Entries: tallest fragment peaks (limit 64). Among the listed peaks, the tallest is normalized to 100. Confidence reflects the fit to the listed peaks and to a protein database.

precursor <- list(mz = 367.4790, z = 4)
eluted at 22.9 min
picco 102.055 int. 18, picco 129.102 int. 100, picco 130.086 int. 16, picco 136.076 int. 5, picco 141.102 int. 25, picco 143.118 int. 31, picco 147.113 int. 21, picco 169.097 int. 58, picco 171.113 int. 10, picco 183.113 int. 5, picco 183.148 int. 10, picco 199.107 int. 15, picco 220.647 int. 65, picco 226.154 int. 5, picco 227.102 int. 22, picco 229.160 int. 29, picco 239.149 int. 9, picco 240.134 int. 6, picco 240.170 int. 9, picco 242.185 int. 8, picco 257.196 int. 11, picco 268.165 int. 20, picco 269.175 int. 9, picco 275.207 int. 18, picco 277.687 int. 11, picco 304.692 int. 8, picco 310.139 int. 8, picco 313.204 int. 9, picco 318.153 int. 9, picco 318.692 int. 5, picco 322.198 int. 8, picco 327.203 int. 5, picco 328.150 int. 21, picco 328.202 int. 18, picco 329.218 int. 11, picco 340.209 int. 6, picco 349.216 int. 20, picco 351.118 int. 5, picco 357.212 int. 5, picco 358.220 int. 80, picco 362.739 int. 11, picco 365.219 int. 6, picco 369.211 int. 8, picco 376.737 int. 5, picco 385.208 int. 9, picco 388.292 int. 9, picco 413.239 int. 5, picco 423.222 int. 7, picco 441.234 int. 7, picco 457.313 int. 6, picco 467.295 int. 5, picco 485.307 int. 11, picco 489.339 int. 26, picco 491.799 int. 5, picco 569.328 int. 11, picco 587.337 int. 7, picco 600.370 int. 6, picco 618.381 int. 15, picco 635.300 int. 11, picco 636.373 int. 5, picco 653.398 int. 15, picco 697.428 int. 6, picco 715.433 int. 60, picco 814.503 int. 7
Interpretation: KKEVPAVPETLKK
Estimated confidence: 0.99
Chemical formula: C67H119N17O19 | Share of listed intensity explained: 75% | Backbone bonds with an ion: 9 of 12 | Species: Homo sapiens | Order not fixed by the main ion series: E3-V4, P5-A6
Interpreted peaks: 102.055 immonium E; 129.102 b(2)++; 130.086 y(1)-NH3; 141.102 int. PA-CO; 143.118 int. AV-CO; 147.113 y(1); 169.097 int. PA; 171.113 int. AV; 199.107 int. PE-CO; 227.102 int. PE; 239.149 y(6)+++; 240.170 b(2)-NH3; 242.185 int. LK; 257.196 b(2); 268.165 int. VPA; 275.207 y(2); 310.139 int. PET-H2O; 318.692 b(6)-NH3++; 327.203 b(6)++; 328.150 int. PET; 328.202 y(9)+++; 349.216 y(6)-H2O++; 357.212 int. KEV; 358.220 y(6)++; 365.219 int. PAVP; 369.211 b(3)-NH3; 376.737 b(7)++; 388.292 y(3); 441.234 int. PETL; 457.313 a(4); 467.295 b(4)-H2O; 485.307 b(4); 489.339 y(4); 491.799 y(9)++; 569.328 int. PETLK; 600.370 y(5)-H2O; 618.381 y(5); 636.373 b(6)-NH3; 653.398 b(6); 697.428 y(6)-H2O; 715.433 y(6); 814.503 y(7)

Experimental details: Derived from Homo sapiens. Protein cleavage by trypsin. Fragmentation was carried out by HCD, with Orbitrap Exploris 240 as the instrument.